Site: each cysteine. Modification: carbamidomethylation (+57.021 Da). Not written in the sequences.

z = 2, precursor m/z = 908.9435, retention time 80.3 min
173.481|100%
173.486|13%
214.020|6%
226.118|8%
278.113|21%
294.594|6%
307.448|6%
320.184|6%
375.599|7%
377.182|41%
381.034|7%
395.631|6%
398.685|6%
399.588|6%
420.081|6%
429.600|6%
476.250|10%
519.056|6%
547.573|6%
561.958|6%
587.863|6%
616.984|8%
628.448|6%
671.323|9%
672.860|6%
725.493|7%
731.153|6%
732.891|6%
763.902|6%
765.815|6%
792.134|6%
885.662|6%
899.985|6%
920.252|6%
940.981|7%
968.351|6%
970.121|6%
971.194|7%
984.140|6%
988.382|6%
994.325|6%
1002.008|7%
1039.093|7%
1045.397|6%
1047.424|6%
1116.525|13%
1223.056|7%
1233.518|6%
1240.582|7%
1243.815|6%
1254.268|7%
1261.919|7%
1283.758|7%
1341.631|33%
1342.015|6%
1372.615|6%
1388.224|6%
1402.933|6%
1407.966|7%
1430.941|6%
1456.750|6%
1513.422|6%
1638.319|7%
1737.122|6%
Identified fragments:
* 278.113 = b2
* 377.182 = b3
* 476.250 = b4
* 671.323 = y12(2+)
* 1116.525 = y10
* 1341.631 = y12
Candidate sequences: {"YNVVPQPGSPEEEMLK": "90%"}
Calculated monoisotopic mass: 1815.8713 Da | Mass error: +0.6 ppm | Bonds covered: 4 of 15 | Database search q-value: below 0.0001 | From protein: Coproporphyrinogen III oxidase isoform CPX2 (CPX2, Q4U0V8) | Order not shown by the fragments: Y1-N2, P5-Q6, P7-K16

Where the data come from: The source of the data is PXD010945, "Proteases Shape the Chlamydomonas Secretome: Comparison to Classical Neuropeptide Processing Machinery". Sample: Chlamydomonas reinhardtii. Sample details: material: soluble secretome of mating gametes; extract: SDS-PAGE gel slice, tryptic digest. Digestion: trypsin. MS/MS on Orbitrap Fusion, fragmentation by HCD.